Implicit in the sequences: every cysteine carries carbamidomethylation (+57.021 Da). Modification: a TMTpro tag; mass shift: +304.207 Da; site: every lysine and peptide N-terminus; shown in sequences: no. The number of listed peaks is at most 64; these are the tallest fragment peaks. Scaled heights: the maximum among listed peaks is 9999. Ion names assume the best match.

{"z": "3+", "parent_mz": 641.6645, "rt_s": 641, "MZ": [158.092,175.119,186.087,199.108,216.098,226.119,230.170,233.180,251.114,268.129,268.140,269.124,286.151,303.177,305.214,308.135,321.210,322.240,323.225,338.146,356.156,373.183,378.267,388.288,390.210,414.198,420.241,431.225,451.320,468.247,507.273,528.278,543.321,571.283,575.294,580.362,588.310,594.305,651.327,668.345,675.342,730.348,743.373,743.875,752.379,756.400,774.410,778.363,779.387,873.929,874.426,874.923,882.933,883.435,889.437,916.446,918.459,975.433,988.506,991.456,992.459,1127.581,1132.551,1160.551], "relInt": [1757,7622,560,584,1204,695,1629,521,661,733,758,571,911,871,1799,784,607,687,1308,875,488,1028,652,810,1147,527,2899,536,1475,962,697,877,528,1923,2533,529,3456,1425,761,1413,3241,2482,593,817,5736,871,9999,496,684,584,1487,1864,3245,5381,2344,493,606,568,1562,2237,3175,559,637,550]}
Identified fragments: y1+ (175.119); y2+ (303.177); y3+ (390.210); y5+ (588.310); y6+ (675.342); y7+ (774.410); y8+ (889.437); y9+ (988.506); y14++ (752.379); b1+ (420.241); b2+ (507.273); b3+ (594.305); b4+ (651.327); b5+ (779.387); b6++ (468.247); b8++ (575.294); b10++ (668.345); y1-NH3+ (158.092); y2-NH3+ (286.151); y3-NH3+ (373.183); y5-NH3+ (571.283); y7-H2O+ (756.400); y10-NH3+ (1127.581); y14-H2O++ (743.373); b6-NH3+ (918.459); b8-NH3+ (1132.551); int. GQ (186.087); int. PT (199.108); int. SQ (216.098); int. PTSQ (414.198); tag ion (305.214); y14-H2O++ iso1 (743.875)
ID: DSSGQRVDVSPTSQR, confident
Modifications: only the fixed ones
Elemental formula: C71[13C]7H132N24[15N]2O30
Error: -3.2 ppm
Matched intensity: 62%
Backbone bonds with an ion: 13 of 14
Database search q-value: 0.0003
From protein: Aconitate hydratase, mitochondrial (Aco2, Q9ER34)
Organism: Rattus norvegicus
Observed mass: 1921.972 Da
Residues whose order the peaks leave open: P11-T12

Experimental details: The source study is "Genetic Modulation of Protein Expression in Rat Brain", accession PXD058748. The sample under study is from Rattus norvegicus. Sample conditions: material: whole brain. Proteolysis: trypsin. Mass spectrometer: Orbitrap Fusion. Fragmentation method: HCD.